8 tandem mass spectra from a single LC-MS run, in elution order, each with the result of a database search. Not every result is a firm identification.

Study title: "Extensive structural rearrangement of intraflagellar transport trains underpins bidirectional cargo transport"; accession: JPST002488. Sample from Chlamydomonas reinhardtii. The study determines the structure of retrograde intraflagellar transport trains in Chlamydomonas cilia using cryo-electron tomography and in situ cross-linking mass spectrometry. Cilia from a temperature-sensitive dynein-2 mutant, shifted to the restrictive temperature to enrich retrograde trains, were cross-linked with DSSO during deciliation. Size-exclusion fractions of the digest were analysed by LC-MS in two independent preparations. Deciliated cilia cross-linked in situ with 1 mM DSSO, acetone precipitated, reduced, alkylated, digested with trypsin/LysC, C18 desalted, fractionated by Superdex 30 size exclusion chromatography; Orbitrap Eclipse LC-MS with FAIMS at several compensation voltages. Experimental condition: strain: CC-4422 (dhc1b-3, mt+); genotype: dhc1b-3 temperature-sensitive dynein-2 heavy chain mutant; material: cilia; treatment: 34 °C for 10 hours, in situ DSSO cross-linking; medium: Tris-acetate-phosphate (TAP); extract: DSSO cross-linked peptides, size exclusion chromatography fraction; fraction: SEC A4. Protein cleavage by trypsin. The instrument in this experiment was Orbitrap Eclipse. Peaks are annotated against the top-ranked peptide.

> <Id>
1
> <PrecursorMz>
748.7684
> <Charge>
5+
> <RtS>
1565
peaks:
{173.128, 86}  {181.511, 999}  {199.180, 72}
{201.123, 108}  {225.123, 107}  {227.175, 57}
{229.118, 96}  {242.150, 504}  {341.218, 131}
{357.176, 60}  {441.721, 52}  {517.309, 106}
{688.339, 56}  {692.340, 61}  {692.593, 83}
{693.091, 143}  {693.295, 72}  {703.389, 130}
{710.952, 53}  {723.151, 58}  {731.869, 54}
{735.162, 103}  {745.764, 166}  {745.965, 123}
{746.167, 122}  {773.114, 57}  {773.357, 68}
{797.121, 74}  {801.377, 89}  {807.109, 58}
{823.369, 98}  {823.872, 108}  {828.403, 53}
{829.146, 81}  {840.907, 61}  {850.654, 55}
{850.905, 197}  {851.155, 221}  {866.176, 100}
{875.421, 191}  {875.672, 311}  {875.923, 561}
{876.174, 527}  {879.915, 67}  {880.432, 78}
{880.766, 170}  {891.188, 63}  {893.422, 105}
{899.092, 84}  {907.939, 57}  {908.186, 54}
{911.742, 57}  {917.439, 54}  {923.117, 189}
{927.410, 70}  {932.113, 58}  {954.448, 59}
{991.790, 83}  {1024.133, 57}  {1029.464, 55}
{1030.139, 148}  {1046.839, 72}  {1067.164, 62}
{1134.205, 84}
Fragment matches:
517.309,y5
703.389,y6
1029.464,y27^3
1067.164,y28^3
242.150,b2
341.218,b3
225.123,b2-NH3
Best candidate: LQVSLLNDYQAAM[Oxidation]HHTAM[Oxidation]QPYVGHEAVWGVVSR
ID confidence: tentative, 60%
Competing matches: none of these [tentative, 40%]

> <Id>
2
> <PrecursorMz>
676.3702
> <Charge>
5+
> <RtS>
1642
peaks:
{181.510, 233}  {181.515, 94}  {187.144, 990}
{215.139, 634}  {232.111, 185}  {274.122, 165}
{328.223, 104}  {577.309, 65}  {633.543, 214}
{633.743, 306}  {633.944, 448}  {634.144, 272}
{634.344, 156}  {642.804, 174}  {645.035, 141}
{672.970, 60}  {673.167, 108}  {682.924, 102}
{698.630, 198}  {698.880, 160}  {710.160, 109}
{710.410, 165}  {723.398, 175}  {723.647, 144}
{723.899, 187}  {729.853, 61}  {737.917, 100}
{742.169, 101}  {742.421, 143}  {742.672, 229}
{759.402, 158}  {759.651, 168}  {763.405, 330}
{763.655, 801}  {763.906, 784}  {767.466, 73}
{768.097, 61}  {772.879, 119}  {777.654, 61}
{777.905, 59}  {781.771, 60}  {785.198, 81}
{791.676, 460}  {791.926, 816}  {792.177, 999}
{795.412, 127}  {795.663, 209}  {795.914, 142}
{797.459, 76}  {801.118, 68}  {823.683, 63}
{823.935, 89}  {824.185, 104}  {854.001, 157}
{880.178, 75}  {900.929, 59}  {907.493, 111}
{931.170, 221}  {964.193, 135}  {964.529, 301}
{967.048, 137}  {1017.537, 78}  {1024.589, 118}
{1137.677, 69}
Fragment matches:
187.144,y3^2
1024.589,y8
1137.677,y9
682.924,y11^2
797.459,y13^2
854.001,y14^2
967.048,y16^2
645.035,y16^3
907.493,y23^3
931.170,y24^3
964.193,y25^3
1017.537,y26^3
633.543,y27^5
215.139,b2
328.223,b3
633.743,y27^5 iso1
633.944,y27^5 iso2
634.144,y27^5 iso3
964.529,y25^3 iso1
Best candidate: TLIC[Carbamidomethyl]VANTHIHANPELNDVKIWQVHTLLK
ID confidence: fairly confident, 90%

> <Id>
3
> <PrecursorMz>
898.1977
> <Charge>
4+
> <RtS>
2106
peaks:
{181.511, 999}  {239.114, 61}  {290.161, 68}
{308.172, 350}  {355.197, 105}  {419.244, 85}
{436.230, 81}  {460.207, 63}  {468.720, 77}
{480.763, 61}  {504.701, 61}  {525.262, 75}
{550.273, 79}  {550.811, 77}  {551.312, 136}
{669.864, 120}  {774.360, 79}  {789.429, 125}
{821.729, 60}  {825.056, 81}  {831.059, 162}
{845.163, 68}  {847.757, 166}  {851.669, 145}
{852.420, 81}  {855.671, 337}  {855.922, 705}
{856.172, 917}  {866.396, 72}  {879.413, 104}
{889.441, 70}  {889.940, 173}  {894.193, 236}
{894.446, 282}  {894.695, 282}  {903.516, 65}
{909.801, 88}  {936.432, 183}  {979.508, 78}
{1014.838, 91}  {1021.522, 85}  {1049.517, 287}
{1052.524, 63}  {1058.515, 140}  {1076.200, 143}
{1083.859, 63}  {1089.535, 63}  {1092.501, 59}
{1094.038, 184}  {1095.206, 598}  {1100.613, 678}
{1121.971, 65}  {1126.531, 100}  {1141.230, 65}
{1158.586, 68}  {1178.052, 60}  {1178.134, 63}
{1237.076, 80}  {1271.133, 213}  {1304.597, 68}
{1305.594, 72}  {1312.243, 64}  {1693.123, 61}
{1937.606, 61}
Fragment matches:
419.244,y3
789.429,y7
1100.613,y10
550.811,y10^2
669.864,y12^2
1058.515,y18^2
1094.038,y19^2
1271.133,y22^2
847.757,y22^3
855.671,y30^4
308.172,b3
436.230,b5
550.273,b6
936.432,b9
468.720,b9^2
1049.517,b10
525.262,b10^2
1126.531,b20^2
1014.838,b28^3
290.161,b3-H2O
460.207,b9-NH3^2
1237.076,b22-NH3^2
1021.522,a10
355.197,PEK internal
855.922,y30^4 iso1
856.172,y30^4 iso2
Best candidate: AVHGANWEALPEKAC[Carbamidomethyl]FQLNDTHPTIAVAELMR
ID confidence: fairly confident, 90%

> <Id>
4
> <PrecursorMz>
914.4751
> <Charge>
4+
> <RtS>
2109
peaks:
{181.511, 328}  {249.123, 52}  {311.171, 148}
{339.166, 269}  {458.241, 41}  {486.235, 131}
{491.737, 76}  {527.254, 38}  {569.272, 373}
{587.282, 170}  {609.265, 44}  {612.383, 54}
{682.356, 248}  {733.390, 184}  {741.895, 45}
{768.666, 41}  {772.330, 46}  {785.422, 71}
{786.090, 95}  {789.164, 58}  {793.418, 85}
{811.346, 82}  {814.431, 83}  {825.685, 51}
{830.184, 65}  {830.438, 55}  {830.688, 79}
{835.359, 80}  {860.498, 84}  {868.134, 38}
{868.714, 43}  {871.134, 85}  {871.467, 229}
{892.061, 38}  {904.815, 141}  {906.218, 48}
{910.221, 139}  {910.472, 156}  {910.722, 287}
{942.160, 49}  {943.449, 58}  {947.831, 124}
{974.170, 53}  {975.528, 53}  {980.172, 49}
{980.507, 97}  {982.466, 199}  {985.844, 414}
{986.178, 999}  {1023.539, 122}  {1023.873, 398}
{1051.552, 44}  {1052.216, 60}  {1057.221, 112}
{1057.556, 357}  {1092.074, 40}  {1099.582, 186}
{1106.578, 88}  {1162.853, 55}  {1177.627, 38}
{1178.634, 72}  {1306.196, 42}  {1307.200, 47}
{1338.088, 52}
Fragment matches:
612.383,y5
860.498,y7
975.528,y8
741.895,y13^2
1099.582,y19^2
733.390,y19^3
1177.627,y21^2
785.422,y21^3
814.431,y22^3
1306.196,y24^2
871.134,y24^3
904.815,y25^3
947.831,y26^3
985.844,y27^3
1023.539,y28^3
1057.221,y29^3
339.166,b3
486.235,b4
587.282,b5
943.449,b8
569.272,b5-H2O
682.356,b6-H2O
311.171,a3
458.241,a4
910.221,precursor-NH3^4
249.123,FT internal
871.467,y24^3 iso1
910.472,precursor-NH3^4 iso1
910.722,precursor-NH3^4 iso2
986.178,y27^3 iso1
1023.873,y28^3 iso1
1057.556,y29^3 iso1
Best candidate: [Gln->pyro-Glu]-QNIFTINETGLSGVPHIRPDANGHKDFTPIINR
ID confidence: fairly confident, 90%

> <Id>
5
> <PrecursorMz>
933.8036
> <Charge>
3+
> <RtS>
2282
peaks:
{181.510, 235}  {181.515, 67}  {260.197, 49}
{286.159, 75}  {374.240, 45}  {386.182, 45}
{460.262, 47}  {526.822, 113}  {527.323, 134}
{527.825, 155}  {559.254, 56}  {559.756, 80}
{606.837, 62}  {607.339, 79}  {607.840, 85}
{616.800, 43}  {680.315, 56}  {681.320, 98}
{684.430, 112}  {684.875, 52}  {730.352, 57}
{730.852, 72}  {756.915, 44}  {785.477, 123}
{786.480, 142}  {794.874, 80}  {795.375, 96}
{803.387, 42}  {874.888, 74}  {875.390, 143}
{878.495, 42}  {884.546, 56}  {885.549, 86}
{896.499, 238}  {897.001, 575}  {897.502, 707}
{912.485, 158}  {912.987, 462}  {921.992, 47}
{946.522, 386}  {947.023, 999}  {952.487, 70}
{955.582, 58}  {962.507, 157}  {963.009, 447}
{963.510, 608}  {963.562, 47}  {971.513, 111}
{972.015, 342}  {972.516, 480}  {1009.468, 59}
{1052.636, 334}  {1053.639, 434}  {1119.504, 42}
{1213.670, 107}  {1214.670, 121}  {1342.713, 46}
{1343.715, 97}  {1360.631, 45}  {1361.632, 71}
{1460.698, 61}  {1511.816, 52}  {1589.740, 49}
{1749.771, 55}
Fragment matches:
260.197,y2
684.430,y6
785.477,y7
884.546,y8
955.582,y9
1052.636,y10
526.822,y10^2
606.837,y11^2
386.182,b3
559.254,b9^2
680.315,b11^2
527.323,y10^2 iso1
527.825,y10^2 iso2
607.339,y11^2 iso1
607.840,y11^2 iso2
1053.639,y10 iso1
Best candidate: THFVLEENM[Oxidation]LEVEC[Carbamidomethyl]PAVTPEVVLK
ID confidence: fairly confident, 90%

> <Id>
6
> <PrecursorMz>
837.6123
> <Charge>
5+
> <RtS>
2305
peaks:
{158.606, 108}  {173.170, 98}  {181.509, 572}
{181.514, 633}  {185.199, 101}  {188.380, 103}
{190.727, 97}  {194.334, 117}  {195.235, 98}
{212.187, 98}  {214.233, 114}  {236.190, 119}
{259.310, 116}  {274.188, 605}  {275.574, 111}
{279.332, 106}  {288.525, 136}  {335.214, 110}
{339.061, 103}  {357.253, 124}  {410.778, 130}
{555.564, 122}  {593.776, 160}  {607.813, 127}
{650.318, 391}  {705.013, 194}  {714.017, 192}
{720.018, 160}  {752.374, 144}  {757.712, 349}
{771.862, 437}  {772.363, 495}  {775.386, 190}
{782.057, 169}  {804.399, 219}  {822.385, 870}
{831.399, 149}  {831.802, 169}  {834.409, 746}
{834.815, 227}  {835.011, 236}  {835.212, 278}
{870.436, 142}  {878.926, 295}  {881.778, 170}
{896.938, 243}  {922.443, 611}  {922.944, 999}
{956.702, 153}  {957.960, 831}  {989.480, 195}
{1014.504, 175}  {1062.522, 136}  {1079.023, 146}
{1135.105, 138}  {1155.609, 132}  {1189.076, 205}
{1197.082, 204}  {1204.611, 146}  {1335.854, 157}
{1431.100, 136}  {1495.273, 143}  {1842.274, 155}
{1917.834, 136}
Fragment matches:
274.188,y2
593.776,y10^2
650.318,y11^2
771.862,y13^2
822.385,y14^2
878.926,y15^2
922.443,y16^2
957.960,y17^2
1014.504,y18^2
1079.023,b18^2
896.938,b15-NH3^2
772.363,y13^2 iso1
922.944,y16^2 iso1
Best candidate: QQAEQHLDQLKQTNFPSYLASITNELGNEERPDDVR
ID confidence: fairly confident, 90%

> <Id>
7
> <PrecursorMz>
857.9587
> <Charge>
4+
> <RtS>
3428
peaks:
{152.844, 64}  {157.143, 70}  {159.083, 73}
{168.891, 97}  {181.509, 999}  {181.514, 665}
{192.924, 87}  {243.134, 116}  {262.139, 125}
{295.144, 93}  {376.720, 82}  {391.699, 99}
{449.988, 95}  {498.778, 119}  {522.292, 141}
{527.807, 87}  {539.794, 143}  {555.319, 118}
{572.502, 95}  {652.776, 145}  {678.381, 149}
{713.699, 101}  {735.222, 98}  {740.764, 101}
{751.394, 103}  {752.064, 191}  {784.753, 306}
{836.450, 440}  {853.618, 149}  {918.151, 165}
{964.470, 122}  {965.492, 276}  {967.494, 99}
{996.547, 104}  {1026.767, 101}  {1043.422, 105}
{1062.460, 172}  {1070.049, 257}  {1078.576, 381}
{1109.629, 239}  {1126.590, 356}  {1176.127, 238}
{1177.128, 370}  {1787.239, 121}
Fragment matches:
262.139,y2
522.292,y4
678.381,y6
836.450,y8
965.492,y9
1078.576,y10
539.794,y10^2
996.547,b9
498.778,b9^2
1109.629,b10
555.319,b10^2
1070.049,b18^2
713.699,b18^3
1126.590,b19^2
751.394,b19^3
1176.127,b20^2
Best candidate: IVSSRDPLQLPWKEM[Oxidation]NIDLVIEGTGVFIDK
ID confidence: fairly confident, 90%

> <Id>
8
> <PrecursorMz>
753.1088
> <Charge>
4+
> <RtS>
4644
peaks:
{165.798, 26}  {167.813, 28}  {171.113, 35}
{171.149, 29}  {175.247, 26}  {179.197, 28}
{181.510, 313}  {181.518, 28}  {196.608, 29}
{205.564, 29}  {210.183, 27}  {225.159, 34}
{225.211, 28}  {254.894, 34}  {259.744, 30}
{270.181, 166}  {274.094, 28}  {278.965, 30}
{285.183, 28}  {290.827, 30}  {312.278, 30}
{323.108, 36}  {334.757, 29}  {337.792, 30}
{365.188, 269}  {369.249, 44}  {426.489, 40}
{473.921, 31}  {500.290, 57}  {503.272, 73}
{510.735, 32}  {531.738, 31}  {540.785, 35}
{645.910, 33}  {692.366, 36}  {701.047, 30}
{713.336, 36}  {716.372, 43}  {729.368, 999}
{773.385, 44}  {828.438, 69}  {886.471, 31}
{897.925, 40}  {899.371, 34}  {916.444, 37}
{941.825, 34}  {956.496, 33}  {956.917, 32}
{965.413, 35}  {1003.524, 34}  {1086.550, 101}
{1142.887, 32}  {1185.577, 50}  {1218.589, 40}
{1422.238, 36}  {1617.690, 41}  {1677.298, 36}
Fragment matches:
503.272,y4
729.368,y6
365.188,y6^2
828.438,y7
956.496,y8
171.113,b2
270.181,b3
369.249,b4
500.290,b5
773.385,b8
886.471,b9
1086.550,b11
Best candidate: GLVVMSGELEAMYNSMLNNQVPEAWAR
ID confidence: fairly confident, 90%